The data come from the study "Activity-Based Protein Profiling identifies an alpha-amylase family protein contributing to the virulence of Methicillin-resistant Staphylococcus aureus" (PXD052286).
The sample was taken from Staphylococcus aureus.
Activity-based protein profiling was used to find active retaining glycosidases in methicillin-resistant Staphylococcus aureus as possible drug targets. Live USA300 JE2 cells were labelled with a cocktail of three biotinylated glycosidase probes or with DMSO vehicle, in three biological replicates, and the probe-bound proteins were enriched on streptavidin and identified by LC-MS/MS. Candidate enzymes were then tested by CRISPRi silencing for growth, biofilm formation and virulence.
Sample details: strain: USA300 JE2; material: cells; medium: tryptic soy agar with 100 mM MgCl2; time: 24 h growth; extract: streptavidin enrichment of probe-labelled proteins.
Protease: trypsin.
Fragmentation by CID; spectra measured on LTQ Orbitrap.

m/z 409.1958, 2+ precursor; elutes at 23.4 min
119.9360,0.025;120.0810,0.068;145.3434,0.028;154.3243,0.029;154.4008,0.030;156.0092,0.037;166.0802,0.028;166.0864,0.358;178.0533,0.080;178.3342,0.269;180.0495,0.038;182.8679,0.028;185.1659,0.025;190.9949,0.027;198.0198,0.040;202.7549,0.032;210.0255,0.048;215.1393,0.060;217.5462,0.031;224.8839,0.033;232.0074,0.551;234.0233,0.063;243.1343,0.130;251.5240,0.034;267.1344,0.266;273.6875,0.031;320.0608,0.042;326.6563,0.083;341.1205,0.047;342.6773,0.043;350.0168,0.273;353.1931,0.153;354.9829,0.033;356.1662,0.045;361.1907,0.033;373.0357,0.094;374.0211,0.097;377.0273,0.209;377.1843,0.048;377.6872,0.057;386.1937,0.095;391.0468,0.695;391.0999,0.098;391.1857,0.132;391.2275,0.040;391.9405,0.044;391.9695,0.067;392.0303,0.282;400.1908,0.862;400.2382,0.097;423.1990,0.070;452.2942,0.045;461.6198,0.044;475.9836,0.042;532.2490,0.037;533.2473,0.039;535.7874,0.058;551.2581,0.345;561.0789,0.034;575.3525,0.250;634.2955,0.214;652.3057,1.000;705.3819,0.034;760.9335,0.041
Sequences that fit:
1. DGIHGATF - 90%
Modifications: none | Chemical formula: C36H52N10O12 | Calculated mass: 816.3766 Da | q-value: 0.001 | Source protein: Phosphoribosylformylglycinamidine synthase subunit PurL (purL, P65900) | Protein's organism: Staphylococcus aureus | Peptide ends: one end was not made by the enzyme
Labelled peaks:
m/z 166.0864: y1
m/z 267.1344: y2
m/z 532.2490: y5
m/z 423.1990: b4
m/z 551.2581: b6
m/z 652.3057: b7
m/z 326.6563: b7(2+)
m/z 377.1843: y4-H2O
m/z 342.6773: y7-H2O(2+)
m/z 533.2473: b6-H2O
m/z 634.2955: b7-H2O
m/z 400.1908: p-H2O(2+)
m/z 120.0810: imm F